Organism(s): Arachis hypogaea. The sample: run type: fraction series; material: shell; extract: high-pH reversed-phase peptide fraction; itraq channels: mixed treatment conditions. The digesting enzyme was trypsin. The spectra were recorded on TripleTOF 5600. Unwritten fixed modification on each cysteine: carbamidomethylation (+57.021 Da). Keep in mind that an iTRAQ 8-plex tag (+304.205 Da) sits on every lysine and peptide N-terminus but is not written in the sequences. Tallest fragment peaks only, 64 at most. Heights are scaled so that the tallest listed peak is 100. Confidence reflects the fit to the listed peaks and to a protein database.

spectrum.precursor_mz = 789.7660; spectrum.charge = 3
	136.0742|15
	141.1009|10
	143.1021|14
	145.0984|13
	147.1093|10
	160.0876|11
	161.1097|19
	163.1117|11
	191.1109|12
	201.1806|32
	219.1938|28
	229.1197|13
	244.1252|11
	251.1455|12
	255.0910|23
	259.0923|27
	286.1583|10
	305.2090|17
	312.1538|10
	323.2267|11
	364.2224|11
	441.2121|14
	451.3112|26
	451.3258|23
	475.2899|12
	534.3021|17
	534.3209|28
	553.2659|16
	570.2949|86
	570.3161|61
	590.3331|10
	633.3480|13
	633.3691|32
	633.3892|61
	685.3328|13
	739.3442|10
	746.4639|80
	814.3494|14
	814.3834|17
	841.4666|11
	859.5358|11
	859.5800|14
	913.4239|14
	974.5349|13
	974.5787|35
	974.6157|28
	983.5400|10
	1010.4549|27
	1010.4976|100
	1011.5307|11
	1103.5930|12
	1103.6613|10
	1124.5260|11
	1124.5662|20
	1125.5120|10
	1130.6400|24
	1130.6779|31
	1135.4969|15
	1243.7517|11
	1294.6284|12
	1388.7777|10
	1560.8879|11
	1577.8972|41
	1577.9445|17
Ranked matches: {"TGAVIIDVGINPVEDPNSPR": "very high"}
Mods: only the fixed ones
Monoisotopic mass: 2366.2748 Da
Intensity explained: 39%
Bond coverage: 12 of 19
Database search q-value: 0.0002
Neutral mass: 2366.276 Da
Labelled peaks:
y5+: 570.2949
y6+: 685.3328
y7+: 814.3834
y8+: 913.4239
y9+: 1010.4976
y10+: 1124.5260
y12+: 1294.6284
b3+: 534.3209
b4+: 633.3892
b5+: 746.4639
b7+: 974.5787
b9+: 1130.6779
b10+: 1243.7517
y5-NH3+: 553.2659
intact tag: 305.2090